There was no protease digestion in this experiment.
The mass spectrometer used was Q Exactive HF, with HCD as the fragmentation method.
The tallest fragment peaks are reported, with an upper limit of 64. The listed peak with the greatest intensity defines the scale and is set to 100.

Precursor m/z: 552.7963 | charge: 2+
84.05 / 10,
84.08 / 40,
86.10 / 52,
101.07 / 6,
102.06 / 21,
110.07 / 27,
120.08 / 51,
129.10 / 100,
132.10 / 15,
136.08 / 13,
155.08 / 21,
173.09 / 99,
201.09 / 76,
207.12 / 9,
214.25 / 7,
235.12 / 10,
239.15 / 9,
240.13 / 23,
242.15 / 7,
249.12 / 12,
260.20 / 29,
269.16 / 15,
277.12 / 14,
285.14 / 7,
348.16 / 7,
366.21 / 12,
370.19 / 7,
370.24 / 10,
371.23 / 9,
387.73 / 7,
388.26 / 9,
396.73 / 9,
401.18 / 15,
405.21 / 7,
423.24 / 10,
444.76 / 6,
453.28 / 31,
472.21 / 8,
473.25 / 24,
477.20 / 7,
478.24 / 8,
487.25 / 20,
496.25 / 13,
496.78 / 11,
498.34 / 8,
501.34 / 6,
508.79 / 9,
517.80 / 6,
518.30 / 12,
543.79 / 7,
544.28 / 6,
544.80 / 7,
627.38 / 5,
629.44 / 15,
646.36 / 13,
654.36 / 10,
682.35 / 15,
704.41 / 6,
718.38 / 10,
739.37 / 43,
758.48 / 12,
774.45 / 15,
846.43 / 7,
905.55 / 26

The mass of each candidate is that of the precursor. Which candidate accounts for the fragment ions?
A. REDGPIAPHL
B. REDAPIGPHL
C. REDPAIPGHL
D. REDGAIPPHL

Best fit: B

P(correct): 0.99
Fragment ions:
84.05: E-18 immonium
86.10: L/I immonium
102.06: E immonium
110.07: H immonium
132.10: y1
269.16: y2
285.14: b5(2+)
366.21: y3
370.19: b7(2+)
401.18: b3
423.24: y4
472.21: b4
478.24: b9-18(2+)
487.25: b9(2+)
543.79: prec-18(2+)
544.28: prec-17(2+)
654.36: a6
682.35: b6
704.41: y7
739.37: b7